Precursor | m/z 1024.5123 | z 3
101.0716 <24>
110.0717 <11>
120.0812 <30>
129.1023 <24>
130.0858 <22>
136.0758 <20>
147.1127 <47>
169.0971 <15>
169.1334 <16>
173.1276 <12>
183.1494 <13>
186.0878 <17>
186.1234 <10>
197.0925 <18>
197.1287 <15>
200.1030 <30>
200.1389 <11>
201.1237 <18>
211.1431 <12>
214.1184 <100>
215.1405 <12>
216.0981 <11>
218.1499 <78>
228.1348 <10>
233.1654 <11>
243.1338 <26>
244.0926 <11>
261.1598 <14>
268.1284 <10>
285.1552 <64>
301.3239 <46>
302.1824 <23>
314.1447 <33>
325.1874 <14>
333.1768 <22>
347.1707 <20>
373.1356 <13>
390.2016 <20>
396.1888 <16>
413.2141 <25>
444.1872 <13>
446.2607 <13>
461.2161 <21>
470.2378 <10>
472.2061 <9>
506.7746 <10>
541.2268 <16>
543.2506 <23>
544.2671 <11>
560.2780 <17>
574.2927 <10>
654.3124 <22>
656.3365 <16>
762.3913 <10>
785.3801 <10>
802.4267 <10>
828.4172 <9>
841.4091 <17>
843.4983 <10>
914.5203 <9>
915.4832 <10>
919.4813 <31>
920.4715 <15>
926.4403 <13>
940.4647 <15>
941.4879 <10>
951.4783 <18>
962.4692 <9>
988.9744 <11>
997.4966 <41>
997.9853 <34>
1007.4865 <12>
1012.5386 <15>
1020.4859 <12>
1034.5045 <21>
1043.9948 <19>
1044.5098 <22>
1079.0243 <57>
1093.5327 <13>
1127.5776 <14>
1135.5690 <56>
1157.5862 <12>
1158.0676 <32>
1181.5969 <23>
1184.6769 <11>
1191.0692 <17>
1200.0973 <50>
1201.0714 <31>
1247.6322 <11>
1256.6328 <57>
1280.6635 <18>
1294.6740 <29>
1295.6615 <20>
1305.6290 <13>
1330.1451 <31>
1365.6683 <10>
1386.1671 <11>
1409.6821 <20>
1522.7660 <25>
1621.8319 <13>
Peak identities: 147.11 (y1 +K); 218.15 (y2 +A); 333.18 (y3 +D); 446.26 (y4 +I); 919.48 (y8); 1034.50 (y9 +D); 1181.60 (y10 +F); 1294.67 (y11 +L); 1409.68 (y12 +D); 1522.77 (y13 +L); 1621.83 (y14 +V); 940.46 (y16++ +EE); 997.50 (y17++ +N); 1079.02 (y18++ +Y); 1135.57 (y19++ +L); 1200.10 (y20++ +E); 1256.63 (y21++ +L); 1330.15 (y22++ +F); 214.12 (b2 +VN); 285.16 (b3 +A); 413.21 (b4 +Q); 560.28 (b5 +F); 915.48 (b8 +LEL); 129.10 (y1-H2O); 130.09 (y1-NH3); 200.14 (y2-H2O); 201.12 (y2-NH3); 544.27 (y5-NH3); 802.43 (y14-H2O++); 988.97 (y17-NH3++); 1191.07 (y20-H2O++); 197.09 (b2-NH3); 268.13 (b3-NH3); 396.19 (b4-NH3); 543.25 (b5-NH3); 656.34 (b6-NH3); 785.38 (b7-NH3); 1247.63 (b21-NH3++); 186.12 (a2); 186.09 (internal NA); 200.10 (internal AQ); 215.14 (internal LE-CO); 216.10 (internal NE-CO); 233.17 (internal FL-CO); 243.13 (internal LE); 244.09 (internal NE); 261.16 (internal FL); 314.14 (internal NAQ); 347.17 (internal AQF); 373.14 (internal NEE); 390.20 (internal FLE); 461.22 (internal NAQF); 472.21 (internal NEEV); 101.07 (imm(Q)); 120.08 (imm(F)); 136.08 (imm(Y))
Assignment: VNAQFLELYNEEVLDLFDTTRDIDAK
Posterior probability: 99%
Chemical formula: C137H211N33O47 | Calculated monoisotopic mass: 3070.5135 Da | Precursor mass error: +0.5 ppm | Bond coverage: 20 of 25 | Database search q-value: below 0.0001 | Precursor neutral mass: 3070.515 Da | Residues whose order the peaks leave open: V1-N2, T19-D22

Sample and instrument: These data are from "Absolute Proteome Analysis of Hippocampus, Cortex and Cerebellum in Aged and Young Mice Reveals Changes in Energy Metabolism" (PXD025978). Species sampled: Mus musculus. Sample conditions: strain: C57BL/10J; extract: SDS lysate, MED FASP LysC and trypsin digest. The digesting enzyme was trypsin. Spectra were acquired by HCD fragmentation; the instrument was Q Exactive HF.